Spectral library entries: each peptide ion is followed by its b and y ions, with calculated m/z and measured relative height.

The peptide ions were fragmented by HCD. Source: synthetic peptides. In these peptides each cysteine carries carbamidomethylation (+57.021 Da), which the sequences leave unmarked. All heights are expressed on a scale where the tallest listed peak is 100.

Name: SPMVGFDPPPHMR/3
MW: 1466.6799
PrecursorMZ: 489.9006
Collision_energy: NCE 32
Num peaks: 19
175.119 6 y1
185.092 17 b2
222.113 3 y3(2+)
270.639 11 y4(2+)
306.159 3 y2
316.133 15 b3
319.166 58 y5(2+)
367.692 100 y6(2+)
415.201 9 b4
443.218 7 y3
472.222 4 b5
527.250 1 y9(2+)
540.271 58 y4
619.291 3 b6
637.324 48 y5
647.291 8 b12(2+)
734.377 50 y6
849.404 2 y7
1053.493 3 y9

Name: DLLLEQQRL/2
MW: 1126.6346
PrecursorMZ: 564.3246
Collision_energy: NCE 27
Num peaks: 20
132.102 1 y1
229.118 100 b2
272.664 1 y4(2+)
288.203 10 y2
337.185 2 y5(2+)
342.202 82 b3
393.727 9 y6(2+)
416.262 15 y3
450.269 33 y7(2+)
455.286 12 b4
498.777 4 b8(2+)
506.811 1 y8(2+)
544.320 38 y4
584.329 4 b5
673.363 97 y5
712.388 1 b6
786.447 99 y6
840.446 1 b7
899.531 33 y7
996.547 1 b8

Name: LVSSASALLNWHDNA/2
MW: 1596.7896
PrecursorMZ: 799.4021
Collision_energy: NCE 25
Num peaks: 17
213.160 75 b2
300.192 31 b3
456.184 38 y4
458.261 20 b5
616.330 23 b7
642.263 27 y5
693.326 20 y13(2+)
729.414 24 b8
754.878 20 b14(2+)
756.306 90 y6
869.390 100 y7
982.474 74 y8
1053.511 38 y9
1140.543 92 y10
1211.580 26 y11
1298.612 26 y12
1385.644 73 y13

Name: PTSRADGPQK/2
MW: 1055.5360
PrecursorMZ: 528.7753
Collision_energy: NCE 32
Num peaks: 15
147.113 53 y1
199.108 16 b2
343.167 9 b7(2+)
372.224 10 y3
391.693 10 b8(2+)
429.246 73 y4
455.723 25 b9(2+)
480.249 11 y9(2+)
513.278 11 b5
628.305 100 b6
685.326 50 b7
782.379 10 b8
858.443 13 y8
910.438 65 b9
959.490 12 y9

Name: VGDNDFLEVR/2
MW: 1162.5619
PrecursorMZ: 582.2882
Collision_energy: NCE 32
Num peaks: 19
157.097 23 b2
175.119 25 y1
272.124 14 b3
274.187 50 y2
332.195 1 y5(2+)
386.167 4 b4
403.230 44 y3
446.730 1 y7(2+)
501.194 8 b5
516.314 67 y4
532.754 1 y9(2+)
648.262 1 b6
663.382 69 y5
778.409 38 y6
890.389 1 b8
892.452 34 y7
989.457 1 b9
1007.479 32 y8
1064.501 100 y9

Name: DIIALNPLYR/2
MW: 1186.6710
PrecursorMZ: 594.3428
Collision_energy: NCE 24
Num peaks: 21
175.119 4 y1
229.118 78 b2
331.685 1 y5(2+)
338.182 6 y2
342.202 49 b3
388.227 6 y6(2+)
413.239 50 b4
423.745 1 y7(2+)
451.266 1 y3
480.287 46 y8(2+)
526.324 11 b5
536.829 1 y9(2+)
548.319 52 y4
640.366 4 b6
662.362 66 y5
737.419 1 b7
775.446 64 y6
846.483 100 y7
850.503 1 b8
959.567 46 y8
1013.567 1 b9

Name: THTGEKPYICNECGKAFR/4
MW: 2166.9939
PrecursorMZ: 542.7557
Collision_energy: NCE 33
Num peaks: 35
175.119 26 y1
239.114 100 b2
289.674 7 y5(2+)
322.187 14 y2
340.162 13 b3
369.689 22 y6(2+)
376.190 5 b7(2+)
393.224 48 y3
397.183 4 b4
434.211 3 y7(2+)
457.722 4 b8(2+)
491.232 14 y8(2+)
505.567 28 y12(3+)
514.264 4 b9(2+)
521.319 10 y4
526.226 14 b5
548.266 11 y13(3+)
571.247 55 y9(2+)
578.341 37 y5
610.287 9 y15(3+)
627.790 39 y10(2+)
643.970 34 y16(3+)
651.301 5 b11(2+)
665.301 3 b17(3+)
709.321 21 y11(2+)
715.822 4 b12(2+)
738.372 30 y6
757.848 74 y12(2+)
821.895 6 y13(2+)
867.414 15 y7
914.437 3 b8
981.457 21 y8
1027.521 4 b9
1141.488 14 y9
1254.572 7 y10

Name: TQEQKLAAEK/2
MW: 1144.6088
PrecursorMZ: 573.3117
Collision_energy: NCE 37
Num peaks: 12
147.113 63 y1
230.114 100 b2
276.155 22 y2
347.193 35 y3
359.156 10 b3
418.230 55 y4
531.314 47 y5
615.310 7 b5
659.409 43 y6
728.394 11 b6
787.467 20 y7
916.510 65 y8

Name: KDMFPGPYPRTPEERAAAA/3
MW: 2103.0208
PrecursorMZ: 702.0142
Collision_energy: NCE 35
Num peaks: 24
161.092 2 y2
232.129 1 y3
244.129 13 b2
375.170 5 b3
407.706 1 y8(2+)
459.267 4 y5
522.238 6 b4
584.807 4 y11(2+)
588.310 10 y6
595.295 1 b10(2+)
619.291 1 b5
645.819 1 b11(2+)
666.339 1 y12(2+)
676.312 2 b6
714.865 6 y13(2+)
717.353 1 y7
743.376 11 y14(2+)
791.902 100 y15(2+)
814.405 4 y8
865.436 17 y16(2+)
915.453 2 y9
930.957 18 y17(2+)
936.428 1 b8
988.470 21 y18(2+)